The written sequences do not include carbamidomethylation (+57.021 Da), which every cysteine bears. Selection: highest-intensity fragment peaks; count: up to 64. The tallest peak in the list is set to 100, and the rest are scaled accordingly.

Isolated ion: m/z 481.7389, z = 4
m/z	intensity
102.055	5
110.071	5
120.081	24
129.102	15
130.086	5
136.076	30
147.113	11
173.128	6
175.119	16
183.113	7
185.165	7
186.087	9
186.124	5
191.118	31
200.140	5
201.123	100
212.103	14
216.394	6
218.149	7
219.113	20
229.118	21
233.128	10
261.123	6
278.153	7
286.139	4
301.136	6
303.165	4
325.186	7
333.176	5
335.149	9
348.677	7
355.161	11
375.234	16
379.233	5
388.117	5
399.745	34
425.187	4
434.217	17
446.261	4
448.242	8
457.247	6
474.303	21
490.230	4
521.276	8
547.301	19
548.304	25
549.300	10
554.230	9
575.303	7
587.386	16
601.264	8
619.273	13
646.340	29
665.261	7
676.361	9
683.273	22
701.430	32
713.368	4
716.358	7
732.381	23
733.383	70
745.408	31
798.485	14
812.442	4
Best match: KGHYLNVTAGTVEEM[Oxidation]MK
Confidence: 0.90
Also possible: KGHYLNVTAGTVEEMM[Oxidation]K - 0.10
Modifications: oxidation on M15 | Formula: C82H134N22O27S2 | Theoretical neutral mass: 1922.9230 Da | Precursor error: +1.8 ppm | Bond coverage: 10 of 16
Matched peaks for the first candidate:
E immonium	102.055
H immonium	110.071
y1-H2O+	129.102
y1-NH3+	130.086
Y immonium	136.076
y1+	147.113
b2+	186.124
y2-NH3+	261.123
y2+	278.153
b6-NH3++	348.677
y3+	425.187
b8-H2O++	448.242
b8++	457.247
y4-CH4SO+	490.230
b10++	521.276
y4+	554.230
y5-CH4SO+	619.273
y5-H2O+	665.261
y5+	683.273
b6+	713.368
b7+	812.442

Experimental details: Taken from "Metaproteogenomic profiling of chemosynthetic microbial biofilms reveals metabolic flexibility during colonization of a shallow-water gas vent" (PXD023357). Proteins were digested with trypsin.